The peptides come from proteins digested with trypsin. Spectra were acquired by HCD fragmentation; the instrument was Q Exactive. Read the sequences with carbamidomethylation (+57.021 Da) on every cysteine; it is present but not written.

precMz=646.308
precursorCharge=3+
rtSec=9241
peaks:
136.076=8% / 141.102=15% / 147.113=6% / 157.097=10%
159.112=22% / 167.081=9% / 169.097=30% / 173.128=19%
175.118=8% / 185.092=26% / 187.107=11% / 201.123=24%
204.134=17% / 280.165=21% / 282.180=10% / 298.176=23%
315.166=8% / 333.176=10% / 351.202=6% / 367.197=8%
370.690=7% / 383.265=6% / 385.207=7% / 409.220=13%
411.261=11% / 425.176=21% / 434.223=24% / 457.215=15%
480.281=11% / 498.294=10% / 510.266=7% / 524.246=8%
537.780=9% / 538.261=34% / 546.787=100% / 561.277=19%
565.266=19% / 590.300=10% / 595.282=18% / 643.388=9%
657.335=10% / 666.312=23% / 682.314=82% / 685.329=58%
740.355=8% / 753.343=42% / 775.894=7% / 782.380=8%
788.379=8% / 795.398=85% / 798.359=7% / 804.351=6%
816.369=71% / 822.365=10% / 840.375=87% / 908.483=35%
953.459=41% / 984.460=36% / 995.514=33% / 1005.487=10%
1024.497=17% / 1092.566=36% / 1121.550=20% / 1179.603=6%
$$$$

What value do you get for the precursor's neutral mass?
The value is 1935.902 Da, the product of (m/z − 1.00728) and 3.

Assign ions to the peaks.
y1: 147.113
y2: 204.134
y3: 333.176
y4: 434.223
y5: 565.266
y6: 666.312
y7: 753.343
y8: 840.375
y9: 953.459
y10: 1024.497
y11: 1121.550
y11 2+: 561.277
b4: 425.176
b5: 538.261
b6: 685.329
b7: 816.369
b8 2+: 457.215
b9: 984.460
y2-NH3: 187.107
y3-H2O: 315.166
y8-H2O: 822.365
b7-H2O: 798.359
a5: 510.266
a6: 657.335
a7: 788.379
int PA-CO: 141.102
int PA: 169.097
int LS-CO: 173.128
int LS: 201.123
int PAL: 282.180

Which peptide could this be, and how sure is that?
ATHDIFMPALSSTMTEGK
Estimated probability: 0.99
Other candidates: nothing close

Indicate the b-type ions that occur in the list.
b4, b5, b6, b7, b8 and b9.